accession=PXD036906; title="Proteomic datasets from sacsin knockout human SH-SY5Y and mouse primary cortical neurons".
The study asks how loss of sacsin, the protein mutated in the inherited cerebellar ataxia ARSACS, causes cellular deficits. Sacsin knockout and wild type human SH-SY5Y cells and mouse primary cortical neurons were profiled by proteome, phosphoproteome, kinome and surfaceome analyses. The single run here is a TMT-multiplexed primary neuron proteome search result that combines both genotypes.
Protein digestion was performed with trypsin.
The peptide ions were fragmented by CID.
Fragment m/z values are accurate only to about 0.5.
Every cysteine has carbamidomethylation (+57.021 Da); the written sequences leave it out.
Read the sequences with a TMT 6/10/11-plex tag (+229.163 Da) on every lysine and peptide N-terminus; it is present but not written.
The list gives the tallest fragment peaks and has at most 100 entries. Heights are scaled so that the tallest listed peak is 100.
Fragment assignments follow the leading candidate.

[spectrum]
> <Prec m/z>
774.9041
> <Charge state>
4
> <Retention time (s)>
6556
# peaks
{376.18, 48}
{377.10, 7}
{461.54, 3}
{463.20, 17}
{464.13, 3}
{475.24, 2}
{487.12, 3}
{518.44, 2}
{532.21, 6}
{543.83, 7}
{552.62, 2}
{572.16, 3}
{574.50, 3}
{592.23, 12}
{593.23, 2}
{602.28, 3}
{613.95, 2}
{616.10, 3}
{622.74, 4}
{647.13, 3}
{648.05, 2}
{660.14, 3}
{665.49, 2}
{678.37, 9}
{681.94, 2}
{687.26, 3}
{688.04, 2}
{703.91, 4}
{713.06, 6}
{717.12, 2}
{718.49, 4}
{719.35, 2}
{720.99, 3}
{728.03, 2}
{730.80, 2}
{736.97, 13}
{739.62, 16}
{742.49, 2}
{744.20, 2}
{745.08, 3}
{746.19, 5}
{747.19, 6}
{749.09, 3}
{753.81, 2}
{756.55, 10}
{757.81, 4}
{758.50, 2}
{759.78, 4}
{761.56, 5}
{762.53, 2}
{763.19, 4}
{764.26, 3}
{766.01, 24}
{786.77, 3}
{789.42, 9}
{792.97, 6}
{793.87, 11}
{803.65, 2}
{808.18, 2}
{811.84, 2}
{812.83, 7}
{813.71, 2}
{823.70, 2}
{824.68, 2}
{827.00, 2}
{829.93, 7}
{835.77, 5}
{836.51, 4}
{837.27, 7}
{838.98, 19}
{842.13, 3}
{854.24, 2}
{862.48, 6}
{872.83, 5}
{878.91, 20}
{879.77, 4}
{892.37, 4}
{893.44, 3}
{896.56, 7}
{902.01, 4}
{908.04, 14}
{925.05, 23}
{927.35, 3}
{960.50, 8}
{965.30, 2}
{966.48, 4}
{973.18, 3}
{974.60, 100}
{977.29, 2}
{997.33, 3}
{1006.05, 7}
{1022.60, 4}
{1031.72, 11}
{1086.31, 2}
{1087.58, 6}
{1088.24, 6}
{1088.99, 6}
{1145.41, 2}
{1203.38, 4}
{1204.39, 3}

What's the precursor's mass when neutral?
A neutral mass of 3095.587 Da follows from (m/z − 1.00728) × 4.

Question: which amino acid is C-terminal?
Lysine (K).

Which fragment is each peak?
376.18 y1+
377.10 y1+ 13C
463.20 y2+
464.13 y2+ 13C
592.23 y3+
593.23 y3+ 13C
736.97 b12++
756.55 y11++
793.87 b13++
974.60 b16++
1031.72 b17++

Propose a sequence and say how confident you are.
VTGEPEMIGTEVISEFLINSEESK (almost certain, 99%)

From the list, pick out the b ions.
b12, b13, b16 and b17.

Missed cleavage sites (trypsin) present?
There are none.

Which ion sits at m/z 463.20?
The peak at m/z 463.20 comes from y2+, that is, the last 2 residues (SK), charge 1+.

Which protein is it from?
Trafficking protein particle complex 8 (Trappc8, A0A286YCX6), residues 797 to 820.